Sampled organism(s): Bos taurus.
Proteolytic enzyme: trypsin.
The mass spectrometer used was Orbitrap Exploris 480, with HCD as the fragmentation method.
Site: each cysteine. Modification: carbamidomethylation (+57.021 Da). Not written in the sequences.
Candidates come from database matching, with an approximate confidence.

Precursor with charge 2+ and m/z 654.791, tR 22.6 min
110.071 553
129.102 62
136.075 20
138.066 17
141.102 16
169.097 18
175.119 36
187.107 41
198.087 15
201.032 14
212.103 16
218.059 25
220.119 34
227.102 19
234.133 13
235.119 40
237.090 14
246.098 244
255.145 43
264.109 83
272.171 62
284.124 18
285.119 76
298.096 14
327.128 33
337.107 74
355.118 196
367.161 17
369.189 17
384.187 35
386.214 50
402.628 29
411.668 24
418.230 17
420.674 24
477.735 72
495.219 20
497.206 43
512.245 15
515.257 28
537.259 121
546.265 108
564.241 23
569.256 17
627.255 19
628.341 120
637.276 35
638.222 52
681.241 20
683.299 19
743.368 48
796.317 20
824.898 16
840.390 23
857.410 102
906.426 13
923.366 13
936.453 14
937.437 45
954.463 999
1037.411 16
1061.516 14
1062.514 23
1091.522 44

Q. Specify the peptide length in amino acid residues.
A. Its length is 11 residues.

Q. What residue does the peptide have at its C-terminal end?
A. R, that is, arginine.

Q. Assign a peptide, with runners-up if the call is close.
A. GCHPNDIENPR (high)

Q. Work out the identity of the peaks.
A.
110.07  Imm-H
175.12  y1
212.10  PN internal
218.06  b2
235.12  HP internal
255.15  y2-NH3
272.17  y2
298.10  CH internal
327.13  PND internal
337.11  b3-H2O
355.12  b3
369.19  y3-NH3
386.21  y3
477.74  y8++
515.26  y4
537.26  y9-H2O++
546.27  y9++
569.26  PNDIE internal
628.34  y5
681.24  b6
683.30  PNDIEN internal
743.37  y6
840.39  y7-NH3
857.41  y7
923.37  b8
936.45  y8-H2O
937.44  y8-NH3
954.46  y8
1037.41  b9
1091.52  y9

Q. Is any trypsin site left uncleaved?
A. It has none.

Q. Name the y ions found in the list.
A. y1, y2, y3, y4, y5, y6, y7, y8 and y9.

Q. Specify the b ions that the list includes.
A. b2, b3, b6, b8 and b9.